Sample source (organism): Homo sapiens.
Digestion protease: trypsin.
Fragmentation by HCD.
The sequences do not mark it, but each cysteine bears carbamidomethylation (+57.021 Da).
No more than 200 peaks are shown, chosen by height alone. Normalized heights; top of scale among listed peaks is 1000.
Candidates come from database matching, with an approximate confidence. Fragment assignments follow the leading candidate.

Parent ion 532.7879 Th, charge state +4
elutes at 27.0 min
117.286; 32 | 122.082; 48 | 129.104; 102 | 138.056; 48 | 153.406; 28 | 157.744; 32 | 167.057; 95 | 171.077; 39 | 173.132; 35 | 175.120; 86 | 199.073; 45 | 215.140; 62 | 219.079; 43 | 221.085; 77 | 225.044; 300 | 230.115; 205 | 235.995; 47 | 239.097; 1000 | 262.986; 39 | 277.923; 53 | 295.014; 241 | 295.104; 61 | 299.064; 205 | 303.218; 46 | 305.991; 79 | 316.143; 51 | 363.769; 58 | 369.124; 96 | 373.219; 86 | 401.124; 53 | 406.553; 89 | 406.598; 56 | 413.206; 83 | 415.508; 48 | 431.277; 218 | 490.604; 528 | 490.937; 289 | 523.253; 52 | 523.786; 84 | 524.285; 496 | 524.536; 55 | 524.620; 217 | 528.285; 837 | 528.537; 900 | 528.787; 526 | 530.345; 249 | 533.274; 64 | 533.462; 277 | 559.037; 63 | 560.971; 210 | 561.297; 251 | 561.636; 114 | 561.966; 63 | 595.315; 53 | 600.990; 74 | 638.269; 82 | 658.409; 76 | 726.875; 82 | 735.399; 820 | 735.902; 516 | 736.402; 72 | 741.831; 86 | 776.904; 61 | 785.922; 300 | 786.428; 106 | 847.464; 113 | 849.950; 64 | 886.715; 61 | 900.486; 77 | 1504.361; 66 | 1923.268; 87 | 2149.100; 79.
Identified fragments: 175.120: y(1)+ | 199.073: b(2)-NH3+ | 215.140: internal LT | 230.115: internal TQ | 303.218: y(2)+ | 373.219: y(6)++ | 413.206: b(4)-NH3+ | 431.277: y(3)+ | 490.604: y(13)+++ | 490.937: y(13)+++ isotope | 524.285: y(14)+++ | 524.620: y(14)+++ isotope | 528.285: precursor-H2O++++ | 528.537: precursor-NH3++++ | 528.787: precursor-NH3++++ isotope | 530.345: y(4)+ | 658.409: y(5)+ | 726.875: y(13)-NH3++ | 735.399: y(13)++ | 735.902: y(13)++ isotope | 736.402: y(13)++ 2nd isotope | 776.904: y(14)-H2O++ | 785.922: y(14)++ | 786.428: y(14)++ isotope | 849.950: y(15)++ | 900.486: y(16)++
Proposed sequence: QSLTQTPGREPSTSQVQKR (confident, 99%)
PTMs: none
Monoisotopic mass: 2127.1032 Da
Intensity explained: 59%
Backbone bonds with an ion: 10 of 18
From protein: Rho GTPase-activating protein 19 (ARHGAP19, Q14CB8)
Organism: Homo sapiens
Precursor neutral mass: 2127.122 Da